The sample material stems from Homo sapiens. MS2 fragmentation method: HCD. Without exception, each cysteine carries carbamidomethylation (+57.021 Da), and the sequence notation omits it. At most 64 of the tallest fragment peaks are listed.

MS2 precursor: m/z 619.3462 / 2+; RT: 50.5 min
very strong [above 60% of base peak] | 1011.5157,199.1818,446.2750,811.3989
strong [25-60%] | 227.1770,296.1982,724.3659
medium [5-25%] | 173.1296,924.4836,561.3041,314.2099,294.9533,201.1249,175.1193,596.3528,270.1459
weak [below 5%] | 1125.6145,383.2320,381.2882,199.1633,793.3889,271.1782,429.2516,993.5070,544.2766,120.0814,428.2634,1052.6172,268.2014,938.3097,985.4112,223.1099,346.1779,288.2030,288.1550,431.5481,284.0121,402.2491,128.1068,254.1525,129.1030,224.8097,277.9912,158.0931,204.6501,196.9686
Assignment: ILSLSYDGTLR, probability 99%
Modifications: none | Chemical formula: C55H92N14O18 | Mass error: +5.2 ppm | Explained intensity: 90% | Bond coverage: 8 of 10 | From protein: WD repeat-containing protein 76 (WDR76, Q9H967) | Position in protein: 376-386 | Organism: Homo sapiens | Precursor neutral mass: 1236.678 Da
What each peak is: 158.0931 is y1-NH3, 173.1296 is internal LS-CO, 175.1193 is y1, 199.1818 is a2, 201.1249 is internal LS, 227.1770 is b2, 270.1459 is internal SLS-H2O, 271.1782 is y2-NH3, 288.1550 is internal SLS, 288.2030 is y2, 296.1982 is b3-H2O, 314.2099 is b3, 428.2634 is y4-H2O, 429.2516 is y4-NH3, 446.2750 is y4, 544.2766 is y5-NH3, 561.3041 is y5, 724.3659 is y6, 793.3889 is y7-H2O, 811.3989 is y7, 924.4836 is y8, 993.5070 is y9-H2O, 1011.5157 is y9